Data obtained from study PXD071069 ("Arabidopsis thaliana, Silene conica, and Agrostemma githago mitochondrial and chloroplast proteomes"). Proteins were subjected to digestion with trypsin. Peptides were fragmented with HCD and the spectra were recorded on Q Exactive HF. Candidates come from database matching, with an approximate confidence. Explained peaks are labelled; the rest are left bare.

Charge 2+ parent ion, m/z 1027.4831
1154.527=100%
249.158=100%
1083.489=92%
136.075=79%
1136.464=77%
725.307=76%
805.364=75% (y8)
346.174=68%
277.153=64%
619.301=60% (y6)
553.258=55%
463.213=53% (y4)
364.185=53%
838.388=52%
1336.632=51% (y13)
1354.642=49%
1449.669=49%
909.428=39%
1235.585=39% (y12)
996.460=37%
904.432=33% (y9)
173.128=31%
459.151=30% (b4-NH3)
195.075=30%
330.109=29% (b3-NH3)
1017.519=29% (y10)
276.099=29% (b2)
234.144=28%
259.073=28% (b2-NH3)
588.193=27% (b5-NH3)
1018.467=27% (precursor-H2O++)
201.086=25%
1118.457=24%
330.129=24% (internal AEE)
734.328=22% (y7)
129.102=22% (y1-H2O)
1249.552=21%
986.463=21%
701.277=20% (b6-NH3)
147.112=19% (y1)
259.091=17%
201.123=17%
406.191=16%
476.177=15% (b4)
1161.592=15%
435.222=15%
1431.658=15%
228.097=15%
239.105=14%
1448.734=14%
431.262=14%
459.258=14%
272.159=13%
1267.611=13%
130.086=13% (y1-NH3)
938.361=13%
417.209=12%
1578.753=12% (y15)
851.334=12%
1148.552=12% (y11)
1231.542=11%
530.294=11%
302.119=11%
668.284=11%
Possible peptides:
  QM(+15.99)AEEITSMLVADGVSNDK (good)
Modified residues: oxidation on M2
Formula: C83H140N22O34S2
Calculated mass: 2052.9344 Da
Error: +8.4 ppm
Matched intensity: 32%
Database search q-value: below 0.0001
Source protein: F9L1.8 protein (FNRL, Q9XI55)
Location: 272-290
Measured neutral mass: 2052.952 Da
Stretches of unproven order: Q1-M2, A3-E4, E5-I6, G14-V15, S16-D18